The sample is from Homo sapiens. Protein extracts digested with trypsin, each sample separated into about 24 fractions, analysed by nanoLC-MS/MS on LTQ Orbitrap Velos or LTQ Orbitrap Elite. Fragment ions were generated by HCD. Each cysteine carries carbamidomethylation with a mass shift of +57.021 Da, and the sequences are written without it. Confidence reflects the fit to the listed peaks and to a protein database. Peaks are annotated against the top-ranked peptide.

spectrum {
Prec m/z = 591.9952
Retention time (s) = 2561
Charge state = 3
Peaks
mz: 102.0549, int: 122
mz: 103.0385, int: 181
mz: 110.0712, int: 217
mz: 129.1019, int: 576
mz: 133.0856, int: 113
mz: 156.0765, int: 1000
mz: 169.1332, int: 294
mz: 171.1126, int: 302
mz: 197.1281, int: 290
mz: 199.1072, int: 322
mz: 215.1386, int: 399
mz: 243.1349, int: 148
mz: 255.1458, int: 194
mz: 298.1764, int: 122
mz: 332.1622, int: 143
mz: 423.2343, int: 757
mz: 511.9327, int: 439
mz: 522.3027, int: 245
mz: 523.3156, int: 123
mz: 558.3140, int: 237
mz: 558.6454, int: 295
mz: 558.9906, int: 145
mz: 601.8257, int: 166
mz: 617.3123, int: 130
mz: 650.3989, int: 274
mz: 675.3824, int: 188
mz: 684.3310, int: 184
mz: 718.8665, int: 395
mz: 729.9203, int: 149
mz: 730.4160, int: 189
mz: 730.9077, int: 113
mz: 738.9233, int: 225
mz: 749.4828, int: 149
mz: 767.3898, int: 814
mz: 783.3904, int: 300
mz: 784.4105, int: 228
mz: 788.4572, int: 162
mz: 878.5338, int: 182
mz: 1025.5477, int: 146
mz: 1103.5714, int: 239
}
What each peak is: 156.0765 y1 | 255.1458 y2 | 423.2343 y4 | 522.3027 y5 | 650.3989 y6 | 558.3140 y15+++ | 199.1072 b2 | 298.1764 b3 | 783.3904 b7 | 171.1126 a2 | 102.0549 imm(E) | 110.0712 imm(H) | 558.6454 y15+++ isotope
Call: TPVQEEVIEVKVPAVH, 0.99
PTMs: none | Formula: C80H132N20O25 | Theoretical neutral mass: 1772.9672 Da | Explained intensity: 40% | Protein: Titin (TTN, Q8WZ42) | Measured neutral mass: 1772.964 Da | Order not shown by the fragments: Q4-V7, I8-V10, P13-A14